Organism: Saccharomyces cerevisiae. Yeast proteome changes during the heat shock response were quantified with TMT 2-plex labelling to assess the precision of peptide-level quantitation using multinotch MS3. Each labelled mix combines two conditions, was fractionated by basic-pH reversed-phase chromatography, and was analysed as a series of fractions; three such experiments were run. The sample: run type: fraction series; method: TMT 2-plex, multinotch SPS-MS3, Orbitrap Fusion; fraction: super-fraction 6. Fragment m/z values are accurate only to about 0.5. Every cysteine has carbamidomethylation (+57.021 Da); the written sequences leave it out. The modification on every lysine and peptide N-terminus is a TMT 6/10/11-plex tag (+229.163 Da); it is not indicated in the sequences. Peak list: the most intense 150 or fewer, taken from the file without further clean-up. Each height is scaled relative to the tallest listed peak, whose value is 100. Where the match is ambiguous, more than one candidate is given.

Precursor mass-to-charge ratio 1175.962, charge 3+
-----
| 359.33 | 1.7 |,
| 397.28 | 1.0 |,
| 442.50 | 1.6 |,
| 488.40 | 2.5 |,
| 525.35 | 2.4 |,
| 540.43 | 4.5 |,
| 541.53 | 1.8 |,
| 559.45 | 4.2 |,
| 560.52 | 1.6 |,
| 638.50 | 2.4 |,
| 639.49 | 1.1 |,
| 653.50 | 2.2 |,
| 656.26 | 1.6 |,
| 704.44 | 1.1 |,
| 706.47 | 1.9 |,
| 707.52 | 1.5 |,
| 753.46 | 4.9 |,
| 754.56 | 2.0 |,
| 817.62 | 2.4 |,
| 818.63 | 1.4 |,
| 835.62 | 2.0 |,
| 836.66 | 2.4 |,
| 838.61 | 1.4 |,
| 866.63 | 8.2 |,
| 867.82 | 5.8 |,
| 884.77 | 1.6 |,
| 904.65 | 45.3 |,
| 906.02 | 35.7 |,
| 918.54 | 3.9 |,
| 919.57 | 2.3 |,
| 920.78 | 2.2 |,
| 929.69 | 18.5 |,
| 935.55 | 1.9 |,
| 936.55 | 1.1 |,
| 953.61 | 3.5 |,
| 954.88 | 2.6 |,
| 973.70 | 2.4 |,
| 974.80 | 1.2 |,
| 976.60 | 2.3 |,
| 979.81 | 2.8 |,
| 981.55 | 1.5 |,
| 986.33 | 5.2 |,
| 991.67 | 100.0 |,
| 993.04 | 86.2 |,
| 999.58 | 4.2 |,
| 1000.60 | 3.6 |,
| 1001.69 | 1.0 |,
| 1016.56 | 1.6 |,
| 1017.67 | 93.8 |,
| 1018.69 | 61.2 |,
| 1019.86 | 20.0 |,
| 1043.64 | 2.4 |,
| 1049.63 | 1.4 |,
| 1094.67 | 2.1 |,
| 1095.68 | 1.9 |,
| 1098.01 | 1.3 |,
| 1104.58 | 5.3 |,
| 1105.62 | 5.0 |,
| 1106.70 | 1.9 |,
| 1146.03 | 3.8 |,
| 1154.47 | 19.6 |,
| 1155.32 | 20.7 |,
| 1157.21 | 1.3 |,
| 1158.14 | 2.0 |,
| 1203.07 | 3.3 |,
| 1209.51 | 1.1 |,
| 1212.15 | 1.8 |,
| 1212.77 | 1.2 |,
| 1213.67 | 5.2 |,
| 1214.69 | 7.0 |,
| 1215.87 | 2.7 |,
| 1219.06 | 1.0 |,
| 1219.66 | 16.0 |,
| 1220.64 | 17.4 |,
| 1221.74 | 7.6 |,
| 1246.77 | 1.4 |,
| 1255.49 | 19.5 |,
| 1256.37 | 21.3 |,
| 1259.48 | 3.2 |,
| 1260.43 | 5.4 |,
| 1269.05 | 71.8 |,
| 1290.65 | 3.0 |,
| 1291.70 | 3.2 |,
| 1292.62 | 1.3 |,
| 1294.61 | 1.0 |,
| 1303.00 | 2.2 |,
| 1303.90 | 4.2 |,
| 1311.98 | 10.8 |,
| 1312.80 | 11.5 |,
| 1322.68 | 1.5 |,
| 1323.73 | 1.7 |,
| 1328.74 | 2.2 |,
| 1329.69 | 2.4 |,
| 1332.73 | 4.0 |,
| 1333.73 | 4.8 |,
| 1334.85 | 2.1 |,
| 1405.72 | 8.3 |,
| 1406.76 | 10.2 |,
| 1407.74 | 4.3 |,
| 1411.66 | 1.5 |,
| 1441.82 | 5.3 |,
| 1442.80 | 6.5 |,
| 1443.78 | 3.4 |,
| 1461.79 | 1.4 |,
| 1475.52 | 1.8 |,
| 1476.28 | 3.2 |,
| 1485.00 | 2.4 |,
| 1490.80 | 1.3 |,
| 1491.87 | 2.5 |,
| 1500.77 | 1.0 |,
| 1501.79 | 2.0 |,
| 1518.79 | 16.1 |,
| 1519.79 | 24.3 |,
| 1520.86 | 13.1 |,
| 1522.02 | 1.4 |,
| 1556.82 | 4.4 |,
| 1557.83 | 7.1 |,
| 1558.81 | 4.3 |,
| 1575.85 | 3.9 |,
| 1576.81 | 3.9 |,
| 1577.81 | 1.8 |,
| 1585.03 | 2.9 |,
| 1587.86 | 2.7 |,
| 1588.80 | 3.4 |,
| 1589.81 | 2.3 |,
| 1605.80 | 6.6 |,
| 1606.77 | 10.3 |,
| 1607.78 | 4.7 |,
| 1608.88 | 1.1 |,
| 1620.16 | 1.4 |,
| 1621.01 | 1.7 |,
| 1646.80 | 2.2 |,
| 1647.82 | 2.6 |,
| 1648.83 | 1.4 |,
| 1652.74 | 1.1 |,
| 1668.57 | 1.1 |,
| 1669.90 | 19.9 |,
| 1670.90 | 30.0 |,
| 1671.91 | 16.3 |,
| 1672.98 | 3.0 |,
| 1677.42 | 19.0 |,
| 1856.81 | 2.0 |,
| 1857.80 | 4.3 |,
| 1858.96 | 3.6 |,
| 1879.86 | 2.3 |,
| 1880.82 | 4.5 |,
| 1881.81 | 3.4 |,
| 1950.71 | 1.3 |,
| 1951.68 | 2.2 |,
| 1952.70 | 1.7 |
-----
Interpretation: IVCTNTVPVDLDLPIADQIDISPTFAEAIR
Certainty: 0.99
Could also be: nothing close
Monoisotopic mass: 3524.8639 Da
Backbone bonds with an ion: 17 of 29
Peaks accounted for: y4 (488.40); y5 (559.45); y5 isotope (560.52); b5 (817.62); b5 isotope (818.63); y8 (904.65); b6 (918.54); b6 isotope (919.57); y9-H2O (973.70); y9-H2O isotope (974.80); y9 (991.67); b7-H2O (999.58); b7 (1017.67); b7 isotope (1018.69); y10 (1104.58); b19^2+ (1154.47); b9 (1213.67); y11 (1219.66); y23^2+ (1255.49); b22^2+ (1311.98); b10 (1328.74); y12 (1332.73); b11 (1441.82); y13-H2O (1442.80); y13-H2O isotope (1443.78); b26^2+ (1519.79); b12 (1556.82); y14-H2O (1557.83); y14-H2O isotope (1558.81); y14 (1575.85); y14 isotope (1576.81); y15 (1646.80); y15 isotope (1647.82); b13 (1669.90)